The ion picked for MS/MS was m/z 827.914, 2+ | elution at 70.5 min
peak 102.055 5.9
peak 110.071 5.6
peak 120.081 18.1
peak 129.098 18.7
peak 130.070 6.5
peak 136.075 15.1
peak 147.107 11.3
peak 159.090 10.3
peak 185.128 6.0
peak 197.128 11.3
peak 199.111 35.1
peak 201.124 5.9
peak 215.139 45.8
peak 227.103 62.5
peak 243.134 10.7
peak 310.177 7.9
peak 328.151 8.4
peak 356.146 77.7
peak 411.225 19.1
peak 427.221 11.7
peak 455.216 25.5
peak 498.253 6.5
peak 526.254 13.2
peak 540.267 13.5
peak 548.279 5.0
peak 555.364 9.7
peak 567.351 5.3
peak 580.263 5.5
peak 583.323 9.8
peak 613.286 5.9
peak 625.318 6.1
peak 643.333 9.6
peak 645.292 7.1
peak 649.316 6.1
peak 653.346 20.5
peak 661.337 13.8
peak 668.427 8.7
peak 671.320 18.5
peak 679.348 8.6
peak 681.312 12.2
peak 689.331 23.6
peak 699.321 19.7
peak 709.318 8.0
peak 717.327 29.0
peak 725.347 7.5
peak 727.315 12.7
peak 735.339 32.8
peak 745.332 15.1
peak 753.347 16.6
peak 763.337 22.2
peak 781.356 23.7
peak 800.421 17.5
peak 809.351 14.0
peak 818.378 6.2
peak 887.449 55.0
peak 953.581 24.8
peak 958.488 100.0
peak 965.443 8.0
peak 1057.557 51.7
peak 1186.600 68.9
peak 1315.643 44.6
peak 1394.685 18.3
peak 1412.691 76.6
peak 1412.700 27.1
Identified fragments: {"102.06": "a1", "120.08": "Imm-F", "136.08": "Imm-Y", "215.14": "a2", "227.10": "int. PE", "243.13": "b2", "310.18": "y2", "356.15": "int. PEE", "411.23": "y3", "455.22": "int. PEEV", "526.25": "int. PEEVA", "540.27": "y4", "580.26": "b5-H2O", "613.29": "int. PEEVAS", "649.32": "y11-H2O++", "653.35": "y5", "800.42": "y6", "887.45": "y7", "958.49": "y8", "1057.56": "y9", "1186.60": "y10", "1315.64": "y11", "1394.69": "y12-H2O", "1412.69": "y12"}
Suggested sequence: ELPEEVASFLETYK
Confidence: almost certain
Modifications: none | Calculated monoisotopic mass: 1653.8138 Da | Explained intensity: 59% | Cleavages seen: 11 of 13 | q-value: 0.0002

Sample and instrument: The digest was prepared with trypsin.